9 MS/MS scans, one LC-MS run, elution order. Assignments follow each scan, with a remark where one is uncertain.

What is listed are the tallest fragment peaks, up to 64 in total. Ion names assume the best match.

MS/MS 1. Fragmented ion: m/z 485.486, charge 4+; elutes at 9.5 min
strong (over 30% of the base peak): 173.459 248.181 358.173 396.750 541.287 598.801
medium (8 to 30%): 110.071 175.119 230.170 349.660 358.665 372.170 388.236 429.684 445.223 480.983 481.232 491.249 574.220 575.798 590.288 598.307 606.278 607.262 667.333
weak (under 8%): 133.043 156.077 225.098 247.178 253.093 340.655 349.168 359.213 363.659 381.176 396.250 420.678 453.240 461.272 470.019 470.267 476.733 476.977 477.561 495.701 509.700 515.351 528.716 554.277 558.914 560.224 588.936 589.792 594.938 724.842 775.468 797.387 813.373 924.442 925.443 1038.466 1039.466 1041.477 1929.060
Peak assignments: y1 175.12; y4(2+) 396.75; y5(2+) 461.27; y6(2+) 541.29; y7(2+) 598.80; y8(2+) 667.33; y8(3+) 445.22; y9(2+) 724.84; b2 491.25; b3 606.28; b4(2+) 372.17; b5(2+) 429.68; b6(2+) 509.70; b7(2+) 574.22; b10(3+) 588.94; y2-NH3 515.35; y4-NH3 775.47; y4-NH3(2+) 388.24; y7-H2O(2+) 589.79; y7-NH3(2+) 590.29; b5-H2O(2+) 420.68; prec-H2O(4+) 480.98; prec-NH3(4+) 481.23; int DH-CO 225.10; int DH 253.09; Imm-H 110.07; Imm-C(cam) 133.04; tag ion 230.17
Interpretation: [TMT6plex]-C[Carbamidomethyl]TDHN[Deamidated]C[Carbamidomethyl]EPYK[TMT6plex]R (confidence 0.99)
Backbone bonds with an ion: 7 of 10
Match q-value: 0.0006
Residues whose order the peaks leave open: C1-T2, P8-K10

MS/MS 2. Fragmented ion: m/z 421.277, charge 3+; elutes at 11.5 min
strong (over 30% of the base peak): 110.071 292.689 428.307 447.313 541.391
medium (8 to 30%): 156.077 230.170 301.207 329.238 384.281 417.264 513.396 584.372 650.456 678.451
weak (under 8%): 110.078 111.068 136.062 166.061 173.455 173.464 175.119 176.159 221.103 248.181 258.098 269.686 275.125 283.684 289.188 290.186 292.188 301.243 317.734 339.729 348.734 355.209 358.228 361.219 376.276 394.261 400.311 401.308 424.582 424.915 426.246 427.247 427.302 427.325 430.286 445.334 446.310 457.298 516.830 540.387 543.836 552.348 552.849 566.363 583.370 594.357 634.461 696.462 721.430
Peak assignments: y1 376.28; y2 447.31; y3 584.37; y3(2+) 292.69; b1 329.24; b4 678.45; b4(2+) 339.73; y2-NH3 430.29; y3-H2O 566.36; a1 301.24; a4 650.46; Imm-H 110.07; tag ion 230.17
Interpretation: [TMT6plex]-VHLVHAK[TMT6plex] (confidence 0.75); or something unlisted (confidence 0.25)

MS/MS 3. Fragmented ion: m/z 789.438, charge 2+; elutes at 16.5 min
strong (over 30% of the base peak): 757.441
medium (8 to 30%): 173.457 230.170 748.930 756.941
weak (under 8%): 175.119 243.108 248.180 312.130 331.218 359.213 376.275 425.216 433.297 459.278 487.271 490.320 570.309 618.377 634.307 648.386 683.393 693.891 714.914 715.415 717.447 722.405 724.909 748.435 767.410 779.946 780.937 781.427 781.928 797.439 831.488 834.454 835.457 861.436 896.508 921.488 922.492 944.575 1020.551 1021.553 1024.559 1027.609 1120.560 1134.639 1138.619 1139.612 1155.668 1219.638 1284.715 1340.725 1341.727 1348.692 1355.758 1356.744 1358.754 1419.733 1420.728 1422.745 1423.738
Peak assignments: y1 376.28; y2 490.32; y3 618.38; y4 717.45; y5 831.49; y6 944.58; b1 359.21; b2 487.27; b3 634.31; b5 861.44; y7-CH4SO 1027.61; y8-CH4SO 1155.67; b3-CH4SO 570.31; b4-CH4SO 683.39; b5-CH4SO 797.44; b6-CH4SO 896.51; b7-CH4SO 1024.56; a1 331.22; a2 459.28; prec-CH4SO(2+) 757.44; tag ion 230.17
Interpretation: [TMT6plex]-EQM[Oxidation]LNVQNK[TMT6plex] (confidence 0.90)
Backbone bonds with an ion: 8 of 8
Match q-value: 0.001
Residues whose order the peaks leave open: none

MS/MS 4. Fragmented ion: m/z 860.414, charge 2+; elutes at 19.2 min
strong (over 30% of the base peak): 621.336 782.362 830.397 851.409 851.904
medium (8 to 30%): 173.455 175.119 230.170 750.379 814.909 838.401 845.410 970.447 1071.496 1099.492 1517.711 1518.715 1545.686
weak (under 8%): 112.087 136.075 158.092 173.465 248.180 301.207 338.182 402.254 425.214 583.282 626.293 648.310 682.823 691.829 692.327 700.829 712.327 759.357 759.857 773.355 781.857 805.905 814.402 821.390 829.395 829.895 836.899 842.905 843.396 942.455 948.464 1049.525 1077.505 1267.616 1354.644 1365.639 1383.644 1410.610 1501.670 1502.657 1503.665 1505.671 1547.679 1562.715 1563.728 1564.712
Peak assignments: y1 175.12; y2 338.18; y3 425.21; y5 621.34; y6 750.38; b1 301.21; b2 402.25; b7 970.45; b8 1099.49; y1-NH3 158.09; a7 942.46; a8 1071.50; prec-H2O(2+) 851.41; prec-NH3(2+) 851.90; Imm-R-NH3 112.09; Imm-Y 136.08; tag ion 230.17
Interpretation: [TMT6plex]-ATSC[Carbamidomethyl]GLEEPVSYR plus a sodium ion in place of a proton (+21.982 Da), site not determined (confidence 0.90)

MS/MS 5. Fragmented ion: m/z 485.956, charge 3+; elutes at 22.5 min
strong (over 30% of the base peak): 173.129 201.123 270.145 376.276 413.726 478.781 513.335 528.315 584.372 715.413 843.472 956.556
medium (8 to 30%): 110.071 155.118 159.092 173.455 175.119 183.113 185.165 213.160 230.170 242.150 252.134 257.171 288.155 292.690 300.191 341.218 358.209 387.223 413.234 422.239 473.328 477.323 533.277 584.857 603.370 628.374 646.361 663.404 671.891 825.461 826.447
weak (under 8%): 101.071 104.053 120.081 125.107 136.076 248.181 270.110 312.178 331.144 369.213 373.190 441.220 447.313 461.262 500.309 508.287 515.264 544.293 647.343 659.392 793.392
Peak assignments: y1 376.28; y2 513.34; y2(2+) 257.17; y3 584.37; y3(2+) 292.69; y4 715.41; y4(2+) 358.21; y5 843.47; y5(2+) 422.24; y6 956.56; y6(2+) 478.78; y7(2+) 528.32; y8(2+) 584.86; y9(2+) 628.37; y10(2+) 671.89; b2 201.12; b3 288.16; b5 500.31; y5-NH3 826.45; y5-NH3(2+) 413.73; b2-H2O 183.11; b3-H2O 270.15; a2 173.13; int LV-CO 185.17; int LV 213.16; int IQ 242.15; int SLV 300.19; int QMA 331.14; int VIQ 341.22; int IQM 373.19; int SSLV 387.22; Imm-Q 101.07; Imm-M 104.05; Imm-H 110.07; tag ion 230.17
Interpretation: LSSLVIQMAHK[TMT6plex] (confidence 0.99)
Backbone bonds with an ion: 10 of 10
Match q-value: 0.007
Residues whose order the peaks leave open: none

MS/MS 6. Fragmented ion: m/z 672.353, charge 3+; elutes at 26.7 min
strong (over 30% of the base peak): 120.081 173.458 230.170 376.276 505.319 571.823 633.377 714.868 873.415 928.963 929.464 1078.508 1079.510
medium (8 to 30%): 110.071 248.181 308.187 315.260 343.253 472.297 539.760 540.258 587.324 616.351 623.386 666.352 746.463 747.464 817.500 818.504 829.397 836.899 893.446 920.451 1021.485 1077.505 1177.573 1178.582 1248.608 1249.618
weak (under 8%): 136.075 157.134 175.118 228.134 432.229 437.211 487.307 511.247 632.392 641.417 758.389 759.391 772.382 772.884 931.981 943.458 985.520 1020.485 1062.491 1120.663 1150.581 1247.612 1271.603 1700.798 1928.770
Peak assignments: -
Interpretation: unidentified

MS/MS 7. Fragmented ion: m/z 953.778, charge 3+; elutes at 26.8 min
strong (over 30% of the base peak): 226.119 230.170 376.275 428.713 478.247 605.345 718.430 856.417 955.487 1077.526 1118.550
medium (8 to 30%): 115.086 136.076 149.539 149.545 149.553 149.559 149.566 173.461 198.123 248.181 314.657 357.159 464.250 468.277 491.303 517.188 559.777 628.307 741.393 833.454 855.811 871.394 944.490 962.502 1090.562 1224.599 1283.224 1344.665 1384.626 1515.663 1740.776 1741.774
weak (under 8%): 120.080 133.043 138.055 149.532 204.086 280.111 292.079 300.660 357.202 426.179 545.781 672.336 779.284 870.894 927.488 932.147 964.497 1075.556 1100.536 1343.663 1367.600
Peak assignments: y1 376.28; y2 491.30; y3 605.35; y4 718.43; y5 833.45; y6 962.50; y7 1077.53; y8 1224.60; y9 1384.63; y10 1515.66; y12 1740.78; y12(2+) 870.89; b2 468.28; b3 628.31; b3(2+) 314.66; b4 741.39; b5 856.42; b5(2+) 428.71; b6 955.49; b6(2+) 478.25; b7 1118.55; b7(2+) 559.78; b9 1343.66; b9(2+) 672.34; y6-H2O 944.49; y9-NH3 1367.60; b7-H2O 1100.54; a6 927.49; a7 1090.56; int PQ-CO 198.12; int PQ 226.12; int MC[Carbamidomethyl] 292.08; int PQM 357.16; int PQMC[Carbamidomethyl] 517.19; int PQMC[Carbamidomethyl]FD 779.28; Imm-F 120.08; Imm-C(cam) 133.04; Imm-Y 136.08; tag ion 230.17; y12(2+) M+1 871.39; b9 M+1 1344.67; y12 M+1 1741.77
Interpretation: [TMT6plex]-THC[Carbamidomethyl]IDVYPQMC[Carbamidomethyl]FDEDINDK[TMT6plex] via the M+1 peak (confidence 0.99)
Backbone bonds with an ion: 16 of 18
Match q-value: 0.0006
Residues whose order the peaks leave open: T1-H2, P8-Q9

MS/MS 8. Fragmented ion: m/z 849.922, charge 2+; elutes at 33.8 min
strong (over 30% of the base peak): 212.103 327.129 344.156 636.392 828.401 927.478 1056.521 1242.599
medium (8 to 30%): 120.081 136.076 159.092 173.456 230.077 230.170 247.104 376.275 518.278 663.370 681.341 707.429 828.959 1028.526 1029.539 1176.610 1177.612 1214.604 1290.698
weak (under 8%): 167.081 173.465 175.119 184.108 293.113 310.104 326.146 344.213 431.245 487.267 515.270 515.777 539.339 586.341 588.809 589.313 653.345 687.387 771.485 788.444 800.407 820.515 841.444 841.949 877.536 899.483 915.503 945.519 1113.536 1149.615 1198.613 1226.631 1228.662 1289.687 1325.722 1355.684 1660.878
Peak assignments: y2 247.10; y3 344.16; b1 344.21; b2 431.25; b3 518.28; b4 681.34; b5 828.40; b6 927.48; b7 1056.52; b8 1242.60; b9 1355.68; y2-NH3 230.08; y3-H2O 326.15; y3-NH3 327.13; a4 653.35; a6 899.48; a7 1028.53; a8 1214.60; int PN-CO 184.11; int PN 212.10; Imm-F 120.08; Imm-Y 136.08; Imm-W 159.09; tag ion 230.17
Interpretation: [TMT6plex]-NSSYFVEWIPNN (confidence 0.99)
Backbone bonds with an ion: 10 of 11
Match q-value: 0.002
Residues whose order the peaks leave open: none

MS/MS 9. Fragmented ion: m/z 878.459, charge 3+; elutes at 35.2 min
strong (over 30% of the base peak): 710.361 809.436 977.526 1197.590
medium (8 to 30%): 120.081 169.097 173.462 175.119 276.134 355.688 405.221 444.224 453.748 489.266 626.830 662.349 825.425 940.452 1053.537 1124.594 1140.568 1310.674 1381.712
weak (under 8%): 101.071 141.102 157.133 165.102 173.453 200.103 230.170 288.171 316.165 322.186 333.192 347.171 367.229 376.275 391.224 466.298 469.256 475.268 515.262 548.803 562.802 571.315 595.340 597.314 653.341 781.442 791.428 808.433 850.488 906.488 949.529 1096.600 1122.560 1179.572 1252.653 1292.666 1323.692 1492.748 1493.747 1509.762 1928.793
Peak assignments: y1 175.12; y2 322.19; y3 469.26; y4 597.31; y6 825.43; y7 940.45; y8 1053.54; y9 1140.57; y10 1197.59; y11 1310.67; y12 1381.71; y13 1509.76; b1 367.23; b2 466.30; b3 595.34; b4 710.36; b4(2+) 355.69; b5 809.44; b5(2+) 405.22; b6 906.49; b6(2+) 453.75; b7 977.53; b7(2+) 489.27; b8 1124.59; b8(2+) 562.80; b9 1252.65; b9(2+) 626.83; b10 1323.69; b10(2+) 662.35; y9-H2O 1122.56; y10-H2O 1179.57; y11-H2O 1292.67; y13-NH3 1492.75; b5-H2O 791.43; b10-H2O(2+) 653.34; a5 781.44; a7 949.53; a8 1096.60; int PA-CO 141.10; int PA 169.10; int QA 200.10; int FQ 276.13; int PAF 316.17; int AFQ 347.17; int PAFQ 444.22; int PAFQA 515.26; Imm-Q 101.07; Imm-F 120.08; tag ion 230.17; y13-NH3 M+1 1493.75
Interpretation: [TMT6plex]-HVEDVPAFQALGSLN[Deamidated]DLQFFR (confidence 0.99)
Backbone bonds with an ion: 19 of 20
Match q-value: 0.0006
Residues whose order the peaks leave open: D16-L17

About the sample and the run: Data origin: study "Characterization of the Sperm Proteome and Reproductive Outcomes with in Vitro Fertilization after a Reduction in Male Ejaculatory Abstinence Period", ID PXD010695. The specimen is from Homo sapiens. Conditions of this sample: material: sperm from semen; clinical group: normal. The digest was prepared with trypsin. Instrument: Orbitrap Fusion; fragmentation: HCD.